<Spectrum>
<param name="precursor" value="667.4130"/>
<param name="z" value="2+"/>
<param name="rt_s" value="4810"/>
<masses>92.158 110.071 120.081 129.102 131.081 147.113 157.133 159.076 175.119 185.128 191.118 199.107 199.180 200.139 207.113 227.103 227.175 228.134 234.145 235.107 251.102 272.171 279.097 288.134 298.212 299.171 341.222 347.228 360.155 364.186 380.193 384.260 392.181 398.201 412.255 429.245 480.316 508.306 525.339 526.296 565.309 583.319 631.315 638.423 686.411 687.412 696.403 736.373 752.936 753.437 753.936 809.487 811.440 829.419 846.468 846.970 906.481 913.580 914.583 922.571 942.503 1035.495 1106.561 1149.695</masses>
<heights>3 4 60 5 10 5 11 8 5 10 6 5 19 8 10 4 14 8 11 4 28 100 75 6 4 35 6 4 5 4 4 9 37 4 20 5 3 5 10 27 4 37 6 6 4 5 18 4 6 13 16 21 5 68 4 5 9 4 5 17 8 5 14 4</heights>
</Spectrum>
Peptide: AINIILLGPPGAGK
Conf.: almost certain, 99%
Not ruled out: none found
Modifications: none | Precursor mass error: -1.1 ppm | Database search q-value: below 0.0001 | Organism: Paracoccus denitrificans
Ion assignments: y1-H2O 129.102; y1 147.113; a2 157.133; b2 185.128; b3 299.171; int PPGAG 380.193; a4 384.260; b4 412.255; y5 429.245; b5 525.339; y6 526.296; y7 583.319; b6 638.423; y8 696.403; y9 809.487; y10 922.571; y12 1149.695
Probable co-eluting peptide: DYIIPTPFDPR [z=2] - y1 175.119; y2 272.171; b2 279.097; b3 392.181; y5 631.315; y7 829.419; y8 942.503

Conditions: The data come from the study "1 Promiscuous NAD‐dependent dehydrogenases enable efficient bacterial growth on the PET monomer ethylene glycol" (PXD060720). The sample is from Paracoccus denitrificans SD1. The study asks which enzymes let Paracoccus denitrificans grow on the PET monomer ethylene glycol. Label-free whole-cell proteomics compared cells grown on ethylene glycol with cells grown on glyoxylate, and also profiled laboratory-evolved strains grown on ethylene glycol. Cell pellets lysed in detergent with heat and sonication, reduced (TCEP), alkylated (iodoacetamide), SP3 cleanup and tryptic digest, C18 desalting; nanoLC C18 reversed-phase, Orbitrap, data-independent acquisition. Experimental condition: material: cells. The peptides result from digestion with trypsin. Fragment spectra were generated by HCD and measured on Orbitrap Exploris 480.